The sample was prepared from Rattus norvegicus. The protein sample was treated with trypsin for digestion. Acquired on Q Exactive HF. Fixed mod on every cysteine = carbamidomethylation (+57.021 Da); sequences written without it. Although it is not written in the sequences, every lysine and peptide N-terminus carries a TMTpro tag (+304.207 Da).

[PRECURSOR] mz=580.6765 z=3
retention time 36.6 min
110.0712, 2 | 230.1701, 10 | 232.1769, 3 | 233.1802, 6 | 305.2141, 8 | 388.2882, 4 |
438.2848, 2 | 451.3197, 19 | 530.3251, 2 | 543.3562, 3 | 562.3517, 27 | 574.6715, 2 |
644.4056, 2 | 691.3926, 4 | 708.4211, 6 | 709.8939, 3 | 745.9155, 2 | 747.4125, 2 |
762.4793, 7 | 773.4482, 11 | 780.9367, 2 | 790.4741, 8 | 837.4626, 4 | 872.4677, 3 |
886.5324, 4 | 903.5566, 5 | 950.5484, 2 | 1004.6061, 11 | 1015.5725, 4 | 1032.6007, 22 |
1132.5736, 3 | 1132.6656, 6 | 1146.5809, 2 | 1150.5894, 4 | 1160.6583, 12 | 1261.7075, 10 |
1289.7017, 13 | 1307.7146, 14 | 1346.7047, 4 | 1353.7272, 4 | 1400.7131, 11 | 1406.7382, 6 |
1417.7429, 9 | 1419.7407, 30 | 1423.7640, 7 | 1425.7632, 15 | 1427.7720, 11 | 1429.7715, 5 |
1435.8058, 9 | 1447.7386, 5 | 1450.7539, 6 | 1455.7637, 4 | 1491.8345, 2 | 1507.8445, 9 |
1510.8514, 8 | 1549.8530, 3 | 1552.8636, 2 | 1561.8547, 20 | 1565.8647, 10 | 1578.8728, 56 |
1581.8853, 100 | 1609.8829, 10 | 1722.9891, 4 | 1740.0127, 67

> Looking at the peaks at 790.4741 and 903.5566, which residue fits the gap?
Taking the difference yields 113.0825, in agreement with leucine or isoleucine (L/I), residue mass 113.0841.

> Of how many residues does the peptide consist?
9 residues long.

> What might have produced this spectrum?
1. RVTELEQEK	99%

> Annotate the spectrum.
305.2141 → tag ion
451.3197 → y(1)
543.3562 → b(2)-NH3
562.3517 → y(2)-H2O
574.6715 → prec-H2O+++
644.4056 → b(3)-NH3
691.3926 → y(3)-NH3
708.4211 → y(3)
762.4793 → a(4)
773.4482 → b(4)-NH3
790.4741 → b(4)
837.4626 → y(4)
886.5324 → b(5)-NH3
903.5566 → b(5)
950.5484 → y(5)
1004.6061 → a(6)
1015.5725 → b(6)-NH3
1032.6007 → b(6)
1132.6656 → a(7)
1160.6583 → b(7)
1261.7075 → a(8)
1289.7017 → b(8)
1740.0127 → prec

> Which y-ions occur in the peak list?
y1, y3, y4 and y5.

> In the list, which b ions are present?
b4, b5, b6, b7 and b8.

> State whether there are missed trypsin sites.
1 (after R1).

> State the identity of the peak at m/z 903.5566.
Ion: b(5). m/z: 903.5566. Corresponds to the first 5 residues (RVTEL), charge 1+.